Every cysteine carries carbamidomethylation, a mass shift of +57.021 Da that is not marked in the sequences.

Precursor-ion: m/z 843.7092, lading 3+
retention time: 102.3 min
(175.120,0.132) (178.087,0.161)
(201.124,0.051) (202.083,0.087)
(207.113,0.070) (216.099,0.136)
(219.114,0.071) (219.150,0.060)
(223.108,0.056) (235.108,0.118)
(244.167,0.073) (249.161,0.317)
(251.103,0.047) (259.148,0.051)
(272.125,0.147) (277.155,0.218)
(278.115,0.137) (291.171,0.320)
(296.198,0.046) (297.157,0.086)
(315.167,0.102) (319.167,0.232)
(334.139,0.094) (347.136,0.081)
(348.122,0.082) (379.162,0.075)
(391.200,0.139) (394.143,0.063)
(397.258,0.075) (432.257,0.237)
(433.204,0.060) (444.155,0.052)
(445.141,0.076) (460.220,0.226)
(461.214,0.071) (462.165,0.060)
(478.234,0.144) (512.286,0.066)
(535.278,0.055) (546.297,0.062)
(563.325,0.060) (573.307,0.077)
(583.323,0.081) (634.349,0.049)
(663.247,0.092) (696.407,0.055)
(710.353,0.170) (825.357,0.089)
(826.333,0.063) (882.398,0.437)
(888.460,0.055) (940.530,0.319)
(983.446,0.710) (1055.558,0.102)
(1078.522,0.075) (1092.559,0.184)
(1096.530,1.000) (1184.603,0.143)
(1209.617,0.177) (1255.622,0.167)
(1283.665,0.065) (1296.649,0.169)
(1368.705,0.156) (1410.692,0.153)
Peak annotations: 272.125: b3, 397.258: y3, 512.286: y4, 583.323: y5, 696.407: y6, 940.530: y8, 1055.558: y9, 1184.603: y10, 1283.665: y11
Peptide matches:
- GDVFSYAEDDM[+15.9949]VEDPFLADHLK	90%
Mods: oxidation on M11; Chemical formula: C112H161N25O40S; Bond coverage: 9 of 21; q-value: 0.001; Species: Bombyx mori
Probably co-isolated: LYNSILTGDYDSAVR/2 at m/z 843.92, with 175.120: y1, 277.155: b2, 391.200: b3, 432.257: y4, 478.234: b4, 710.353: y6, 882.398: y8, 983.446: y9, 1096.530: y10, 1209.617: y11, 1296.649: y12, 1410.692: y13

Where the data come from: The sample was taken from Bombyx mori. Sample conditions: material: whole animal; time: pupa, day 3 post-pupation; stage: pupa. The proteins were cleaved with trypsin. Instrument = Orbitrap Exploris 480; fragmentation = HCD.